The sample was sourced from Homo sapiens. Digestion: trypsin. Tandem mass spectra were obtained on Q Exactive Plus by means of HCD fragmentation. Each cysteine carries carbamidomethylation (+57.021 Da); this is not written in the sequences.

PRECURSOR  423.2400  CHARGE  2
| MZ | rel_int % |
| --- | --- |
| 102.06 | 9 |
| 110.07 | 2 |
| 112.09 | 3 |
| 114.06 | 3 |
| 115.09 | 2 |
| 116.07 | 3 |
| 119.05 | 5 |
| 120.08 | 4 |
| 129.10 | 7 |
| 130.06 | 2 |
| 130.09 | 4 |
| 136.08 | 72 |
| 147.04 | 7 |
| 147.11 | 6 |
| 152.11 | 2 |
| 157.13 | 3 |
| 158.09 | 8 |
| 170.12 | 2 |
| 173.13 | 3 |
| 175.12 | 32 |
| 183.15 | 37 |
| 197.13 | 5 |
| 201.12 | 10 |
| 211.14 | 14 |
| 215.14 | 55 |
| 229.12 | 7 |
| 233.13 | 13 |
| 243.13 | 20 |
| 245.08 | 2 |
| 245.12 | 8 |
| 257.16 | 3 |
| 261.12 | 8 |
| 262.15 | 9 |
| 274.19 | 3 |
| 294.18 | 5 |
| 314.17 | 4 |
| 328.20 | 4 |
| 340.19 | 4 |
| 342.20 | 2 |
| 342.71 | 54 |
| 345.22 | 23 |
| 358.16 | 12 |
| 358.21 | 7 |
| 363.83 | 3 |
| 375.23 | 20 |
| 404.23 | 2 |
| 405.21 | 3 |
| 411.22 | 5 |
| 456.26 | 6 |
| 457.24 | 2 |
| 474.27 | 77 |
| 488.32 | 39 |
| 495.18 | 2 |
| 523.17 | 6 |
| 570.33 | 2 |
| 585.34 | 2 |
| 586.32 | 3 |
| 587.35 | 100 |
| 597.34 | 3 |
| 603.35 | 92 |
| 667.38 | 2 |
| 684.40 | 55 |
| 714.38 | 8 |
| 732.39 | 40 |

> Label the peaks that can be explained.
603.35 -> y5 | 215.14 -> a2 | 732.39 -> y6 | 488.32 -> y4 | 175.12 -> y1 | 375.23 -> y3 | 243.13 -> b2 | 358.16 -> b3 | 262.15 -> y2 | 102.06 -> imm. E | 245.12 -> y2-NH3 | 714.38 -> y6-H2O | 158.09 -> y1-NH3 | 358.21 -> y3-NH3 | 586.32 -> y5-NH3 | 112.09 -> imm. R-NH3 | 585.34 -> y5-H2O | 342.20 -> internal DIL

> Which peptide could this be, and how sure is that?
LEDILSR
Probability correct: 95%

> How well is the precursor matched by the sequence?
By calculation the m/z is 423.2400, which means an error of 0.0 ppm.

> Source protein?
E3 ubiquitin-protein ligase HECTD1 (HECTD1, Q9ULT8), residues 1114 to 1120; the same sequence is also encoded elsewhere (other genes: 1).

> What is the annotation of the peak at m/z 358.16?
That peak, m/z 358.16, is b3: the first 3 residues (LED), charge 1+.